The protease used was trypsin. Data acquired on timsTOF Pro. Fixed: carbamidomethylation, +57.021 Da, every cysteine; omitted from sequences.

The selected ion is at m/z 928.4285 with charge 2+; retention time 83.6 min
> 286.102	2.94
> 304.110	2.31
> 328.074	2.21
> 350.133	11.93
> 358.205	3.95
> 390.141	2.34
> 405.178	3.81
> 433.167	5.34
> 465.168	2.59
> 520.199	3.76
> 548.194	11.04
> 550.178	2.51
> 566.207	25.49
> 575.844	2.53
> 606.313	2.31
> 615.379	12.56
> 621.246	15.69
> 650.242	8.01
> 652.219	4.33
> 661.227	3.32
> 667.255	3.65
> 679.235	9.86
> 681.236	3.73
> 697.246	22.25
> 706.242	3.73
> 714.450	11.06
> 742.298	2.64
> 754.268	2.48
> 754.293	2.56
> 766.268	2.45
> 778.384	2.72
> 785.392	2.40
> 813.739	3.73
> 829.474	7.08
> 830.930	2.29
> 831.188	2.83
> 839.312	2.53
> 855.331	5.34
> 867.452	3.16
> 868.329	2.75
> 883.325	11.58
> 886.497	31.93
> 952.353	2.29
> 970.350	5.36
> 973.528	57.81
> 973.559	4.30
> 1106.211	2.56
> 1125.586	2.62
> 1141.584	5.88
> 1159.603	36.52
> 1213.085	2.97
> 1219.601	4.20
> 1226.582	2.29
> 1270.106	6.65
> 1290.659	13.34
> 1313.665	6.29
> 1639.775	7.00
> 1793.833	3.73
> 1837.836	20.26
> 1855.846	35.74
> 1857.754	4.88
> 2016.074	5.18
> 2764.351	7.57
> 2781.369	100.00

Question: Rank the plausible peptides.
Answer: TDSFDMWSGDVNQLIK
ID confidence: firm, 99%

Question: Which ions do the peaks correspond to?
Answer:
| m/z | ion |
|---|---|
| 615.379 | y5 |
| 714.450 | y6 |
| 829.474 | y7 |
| 886.497 | y8 |
| 973.528 | y9 |
| 1159.603 | y10 |
| 1639.775 | y14 |
| 304.110 | b3 |
| 566.207 | b5 |
| 697.246 | b6 |
| 883.325 | b7 |
| 970.350 | b8 |
| 1141.584 | y10-H2O |
| 286.102 | b3-H2O |
| 433.167 | b4-H2O |
| 548.194 | b5-H2O |
| 679.235 | b6-H2O |
| 952.353 | b8-H2O |
| 855.331 | a7 |
| 1855.846 | precursor |
| 350.133 | internal-DSF |

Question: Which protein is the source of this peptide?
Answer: ILEI/PANDER domain-containing protein (A0A8C2F084, Cyprinus carpio), residues 119 to 134; the same sequence is also encoded elsewhere (other genes: 3).

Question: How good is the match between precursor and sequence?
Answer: Theoretical m/z = 928.4302, thus error = -1.8 ppm.

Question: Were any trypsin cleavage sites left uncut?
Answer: Zero missed sites.